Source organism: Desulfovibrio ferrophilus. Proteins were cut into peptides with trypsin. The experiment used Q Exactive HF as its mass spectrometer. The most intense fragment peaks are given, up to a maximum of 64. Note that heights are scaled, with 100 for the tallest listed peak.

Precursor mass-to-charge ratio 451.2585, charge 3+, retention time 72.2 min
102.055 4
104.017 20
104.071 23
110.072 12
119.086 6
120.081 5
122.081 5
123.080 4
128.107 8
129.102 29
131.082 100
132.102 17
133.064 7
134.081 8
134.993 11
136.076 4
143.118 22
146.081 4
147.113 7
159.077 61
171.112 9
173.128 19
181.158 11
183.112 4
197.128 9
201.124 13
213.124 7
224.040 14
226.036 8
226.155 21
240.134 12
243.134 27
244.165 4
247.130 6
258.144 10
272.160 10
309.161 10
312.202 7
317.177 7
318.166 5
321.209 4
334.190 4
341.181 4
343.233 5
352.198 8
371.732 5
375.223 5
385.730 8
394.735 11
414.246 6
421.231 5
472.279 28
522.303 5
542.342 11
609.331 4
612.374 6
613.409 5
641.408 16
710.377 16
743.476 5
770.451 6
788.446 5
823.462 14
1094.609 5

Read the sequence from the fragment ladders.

The neutral mass calculated from the precursor m/z 451.2585 and charge 3+ is 1350.754 Da.

The y series goes from the C-terminus, and its starting value is water plus a proton (19.018):
y1 132.102: +113.084 = L/I
y2 247.130: +115.028 = D
y3 375.223: +128.093 = K
y4 472.279: +97.056 = P
y5 609.331: +137.052 = H
y6 710.377: +101.046 = T
y7 823.462: +113.085 = L/I
y(n) 1094.609: +271.147 = a gap that could be D + R
How far from the last y ion to MH+? 257.15 = a gap that could be E + K, or R + T

b ions, from the N-terminus, starting at a proton (1.007):
b2 159.077: +158.070 = a gap that could be A + S, or G + T
b3 258.144: +99.067 = V

Result: <gap 158.070>V<gap 271.147>LTHPKDL, incomplete where a mass is shown. L = Leu or Ile.

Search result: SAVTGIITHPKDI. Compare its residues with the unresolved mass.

158.070 = SA (calculated 158.069)
271.147 = TGI (calculated 271.153)
Whole peptide: calculated 1350.751 Da, measured 1350.754.

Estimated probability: 99%
Peak labels: [(110.072, "H immonium"), (131.082, "a2+"), (132.102, "y1+"), (159.077, "b2+"), (240.134, "b3-H2O+"), (247.130, "y2+"), (258.144, "b3+"), (272.160, "internal AVT"), (341.181, "b4-H2O+"), (352.198, "internal ITH"), (375.223, "y3+"), (472.279, "y4+"), (609.331, "y5+"), (710.377, "y6+"), (823.462, "y7+"), (1094.609, "y10+")]